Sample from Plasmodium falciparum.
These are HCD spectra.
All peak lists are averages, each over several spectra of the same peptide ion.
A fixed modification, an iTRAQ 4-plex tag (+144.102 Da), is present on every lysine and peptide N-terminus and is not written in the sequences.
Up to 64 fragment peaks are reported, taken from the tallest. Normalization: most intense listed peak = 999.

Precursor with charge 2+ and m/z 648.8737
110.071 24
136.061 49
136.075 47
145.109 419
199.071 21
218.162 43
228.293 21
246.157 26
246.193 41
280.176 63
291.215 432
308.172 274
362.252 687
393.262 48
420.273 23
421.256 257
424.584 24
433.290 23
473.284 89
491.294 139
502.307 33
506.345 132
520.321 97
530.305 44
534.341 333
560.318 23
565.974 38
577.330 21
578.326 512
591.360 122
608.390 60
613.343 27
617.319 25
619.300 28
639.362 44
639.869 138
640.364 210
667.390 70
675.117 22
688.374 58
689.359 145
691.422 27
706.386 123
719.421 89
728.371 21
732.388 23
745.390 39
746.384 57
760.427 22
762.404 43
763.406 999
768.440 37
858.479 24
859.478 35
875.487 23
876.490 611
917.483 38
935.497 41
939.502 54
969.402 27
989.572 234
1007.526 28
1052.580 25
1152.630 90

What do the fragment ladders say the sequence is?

Precursor neutral mass is 1295.733 Da (m/z 648.8737, charge state 2+).

The y-ion series, read from the C-terminus, with a start of 19.018 (water plus a proton):
y1 291.215: +272.197 = K(+144.10)
y2 362.252: +71.037 = A
y3 491.294: +129.042 = E
y4 578.326: +87.032 = S
y5 706.386: +128.060 = Q
y6 763.406: +57.020 = G
y7 876.490: +113.084 = L/I
y8 989.572: +113.082 = L/I
Between the last y ion and the whole peptide (MH+): 307.17 = Y with the terminal +144.10

The b-ion series, read from the N-terminus, with a start of 1.007 (one proton):
b1 308.172: +307.165 = Y with the terminal +144.10
b2 421.256: +113.084 = L/I
b3 534.341: +113.085 = L/I
b4 591.360: +57.019 = G
b5 719.421: +128.061 = Q
b7 935.497: +216.076 = tentatively C + L/I, or D + T, or E + S, order unknown
MH+ minus water minus the last b ion: 343.23 = tentatively A + K(+144.10), order unknown

The peptide that matches is YIIGQSEAK, with a calculated mass of 1295.733 Da. These steps cannot tell L from I.

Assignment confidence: almost certain
Fragment ions:
| m/z | ion |
|---|---|
| 291.22 | y1 |
| 362.25 | y2 |
| 491.29 | y3 |
| 578.33 | y4 |
| 706.39 | y5 |
| 763.41 | y6 |
| 876.49 | y7 |
| 989.57 | y8 |
| 308.17 | b1 |
| 421.26 | b2 |
| 534.34 | b3 |
| 591.36 | b4 |
| 719.42 | b5 |
| 935.50 | b7 |
| 473.28 | y3-H2O |
| 560.32 | y4-H2O |
| 688.37 | y5-H2O |
| 689.36 | y5-NH3 |
| 745.39 | y6-H2O |
| 746.38 | y6-NH3 |
| 858.48 | y7-H2O |
| 917.48 | b7-H2O |
| 280.18 | a1 |
| 393.26 | a2 |
| 506.35 | a3 |
| 691.42 | a5 |
| 639.87 | prec-H2O^2 |
| 640.36 | prec-NH3^2 |
| 136.08 | immonium Y |
| 145.11 | whole tag |